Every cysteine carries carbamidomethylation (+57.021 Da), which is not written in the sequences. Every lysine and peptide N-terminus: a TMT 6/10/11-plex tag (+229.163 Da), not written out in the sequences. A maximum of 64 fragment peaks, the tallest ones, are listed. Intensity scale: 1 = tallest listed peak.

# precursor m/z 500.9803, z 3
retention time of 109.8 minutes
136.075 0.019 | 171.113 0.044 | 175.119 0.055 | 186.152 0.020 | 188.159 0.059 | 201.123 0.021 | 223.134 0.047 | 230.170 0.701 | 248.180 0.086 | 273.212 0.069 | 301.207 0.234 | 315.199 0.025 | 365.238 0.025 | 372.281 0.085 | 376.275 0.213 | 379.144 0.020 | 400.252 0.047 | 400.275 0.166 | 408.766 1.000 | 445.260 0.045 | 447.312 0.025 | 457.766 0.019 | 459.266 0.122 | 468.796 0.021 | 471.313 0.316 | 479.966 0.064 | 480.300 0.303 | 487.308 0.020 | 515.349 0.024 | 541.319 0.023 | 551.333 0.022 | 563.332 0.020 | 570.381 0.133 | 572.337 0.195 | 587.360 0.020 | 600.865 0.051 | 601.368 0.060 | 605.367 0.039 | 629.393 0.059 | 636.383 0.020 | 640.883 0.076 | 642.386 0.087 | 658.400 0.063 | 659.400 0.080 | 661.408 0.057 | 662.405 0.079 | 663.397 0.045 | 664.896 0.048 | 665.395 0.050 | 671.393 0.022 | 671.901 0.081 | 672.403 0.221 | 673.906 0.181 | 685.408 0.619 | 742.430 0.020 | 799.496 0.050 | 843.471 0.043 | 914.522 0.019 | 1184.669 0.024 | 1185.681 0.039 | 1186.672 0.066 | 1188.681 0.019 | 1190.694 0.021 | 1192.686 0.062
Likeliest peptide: AVAVDLGNRK (99%)
Chemical formula: C60[13C]8H119N17[15N]2O18
Error: +0.1 ppm
Matched intensity: 60%
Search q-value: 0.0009
From protein: Polyribonucleotide nucleotidyltransferase 1, mitochondrial (PNPT1, Q8TCS8)
Residues: 46-55
Neutral mass: 1499.919 Da
Order not shown by the fragments: L6-R9
Matched peaks:
136.075 0.019 <unassigned> | 171.113 0.044 <int. VA> | 175.119 0.055 <unassigned> | 186.152 0.020 <unassigned> | 188.159 0.059 <unassigned> | 201.123 0.021 <unassigned> | 223.134 0.047 <unassigned> | 230.170 0.701 <cleaved tag> | 248.180 0.086 <unassigned> | 273.212 0.069 <a1> | 301.207 0.234 <b1> | 315.199 0.025 <y3-NH3++> | 365.238 0.025 <unassigned> | 372.281 0.085 <a2> | 376.275 0.213 <y1> | 379.144 0.020 <unassigned> | 400.252 0.047 <y5-NH3++> | 400.275 0.166 <b2> | 408.766 1.000 <y5++> | 445.260 0.045 <unassigned> | 447.312 0.025 <unassigned> | 457.766 0.019 <y6-NH3++> | 459.266 0.122 <unassigned> | 468.796 0.021 <unassigned> | 471.313 0.316 <b3> | 479.966 0.064 <unassigned> | 480.300 0.303 <unassigned> | 487.308 0.020 <unassigned> | 515.349 0.024 <y2-NH3> | 541.319 0.023 <unassigned> | 551.333 0.022 <y8++> | 563.332 0.020 <b9++> | 570.381 0.133 <b4> | 572.337 0.195 <unassigned> | 587.360 0.020 <unassigned> | 600.865 0.051 <y9++> | 601.368 0.060 <y9++ isotope> | 605.367 0.039 <unassigned> | 629.393 0.059 <y3-NH3> | 636.383 0.020 <unassigned> | 640.883 0.076 <unassigned> | 642.386 0.087 <unassigned> | 658.400 0.063 <unassigned> | 659.400 0.080 <unassigned> | 661.408 0.057 <unassigned> | 662.405 0.079 <unassigned> | 663.397 0.045 <unassigned> | 664.896 0.048 <unassigned> | 665.395 0.050 <unassigned> | 671.393 0.022 <unassigned> | 671.901 0.081 <unassigned> | 672.403 0.221 <unassigned> | 673.906 0.181 <unassigned> | 685.408 0.619 <b5> | 742.430 0.020 <unassigned> | 799.496 0.050 <y5-NH3> | 843.471 0.043 <unassigned> | 914.522 0.019 <y6-NH3> | 1184.669 0.024 <unassigned> | 1185.681 0.039 <unassigned> | 1186.672 0.066 <unassigned> | 1188.681 0.019 <unassigned> | 1190.694 0.021 <unassigned> | 1192.686 0.062 <unassigned>

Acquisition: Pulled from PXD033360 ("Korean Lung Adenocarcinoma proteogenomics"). The sample was obtained from Homo sapiens. Recorded for this sample: material: lung tissue; clinical group: never-smoker lung adenocarcinoma without EGFR or ALK alteration; extract: tryptic peptides, high-pH reversed-phase fraction, global proteome; fraction: 12. The enzyme used for digestion was trypsin. MS/MS on Q Exactive, fragmentation by HCD.